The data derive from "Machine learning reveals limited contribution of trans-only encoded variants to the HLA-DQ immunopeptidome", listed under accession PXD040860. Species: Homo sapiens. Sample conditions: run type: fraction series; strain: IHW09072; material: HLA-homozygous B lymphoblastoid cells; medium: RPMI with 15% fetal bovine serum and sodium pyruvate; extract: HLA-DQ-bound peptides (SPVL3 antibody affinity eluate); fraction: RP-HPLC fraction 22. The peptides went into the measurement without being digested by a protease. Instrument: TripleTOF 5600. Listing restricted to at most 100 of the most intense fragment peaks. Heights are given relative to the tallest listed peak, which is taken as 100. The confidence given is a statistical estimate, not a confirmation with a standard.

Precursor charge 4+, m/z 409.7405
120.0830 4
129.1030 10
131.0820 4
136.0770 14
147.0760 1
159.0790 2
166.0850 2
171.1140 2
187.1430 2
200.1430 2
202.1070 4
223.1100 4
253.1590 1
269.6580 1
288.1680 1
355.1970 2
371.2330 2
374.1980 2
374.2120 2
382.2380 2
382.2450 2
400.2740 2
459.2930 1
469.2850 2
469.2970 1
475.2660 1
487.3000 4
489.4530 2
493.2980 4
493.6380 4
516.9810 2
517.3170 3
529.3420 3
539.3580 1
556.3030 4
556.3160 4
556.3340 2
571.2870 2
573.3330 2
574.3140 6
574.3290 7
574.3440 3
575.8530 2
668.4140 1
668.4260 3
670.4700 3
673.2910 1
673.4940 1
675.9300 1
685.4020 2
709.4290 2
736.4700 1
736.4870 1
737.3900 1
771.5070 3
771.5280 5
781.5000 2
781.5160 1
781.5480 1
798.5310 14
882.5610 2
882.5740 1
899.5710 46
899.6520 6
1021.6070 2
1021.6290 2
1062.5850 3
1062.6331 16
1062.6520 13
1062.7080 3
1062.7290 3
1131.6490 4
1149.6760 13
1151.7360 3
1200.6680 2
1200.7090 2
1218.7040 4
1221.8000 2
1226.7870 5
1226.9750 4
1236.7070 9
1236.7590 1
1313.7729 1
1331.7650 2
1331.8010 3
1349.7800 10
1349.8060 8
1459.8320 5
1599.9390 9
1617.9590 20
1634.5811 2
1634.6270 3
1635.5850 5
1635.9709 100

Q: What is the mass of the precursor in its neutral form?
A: The calculation (m/z − 1.00728) × 4 returns 1634.933 Da.

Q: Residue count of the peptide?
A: The peptide is 14 residues long.

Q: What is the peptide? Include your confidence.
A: SAKLSSYTLRILRQ
Estimated confidence: 99%
Alternative assignments: none found

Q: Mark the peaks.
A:
131.08  a2
136.08  Imm-Y
147.08  y1
159.08  b2
382.25  b4-H2O
469.29  b5-H2O
493.30  y12^3
516.98  y13^3
517.32  y13^3 M+1
529.34  y4
556.30  b6-H2O
574.31  b6
668.43  y5-NH3
737.39  b7
781.50  y6-NH3
798.53  y6
882.56  y7-NH3
899.57  y7
1062.63  y8
1131.65  y9-H2O
1149.68  y9
1218.70  y10-H2O
1236.71  y10
1331.77  y11-H2O
1349.78  y11

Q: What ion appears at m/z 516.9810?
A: The ion y13^3 gives the peak at m/z 516.9810; it corresponds to the last 13 residues (AKLSSYTLRILRQ), charge 3+.

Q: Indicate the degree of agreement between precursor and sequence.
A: The error is -8.5 ppm, given a calculated m/z of 409.7440.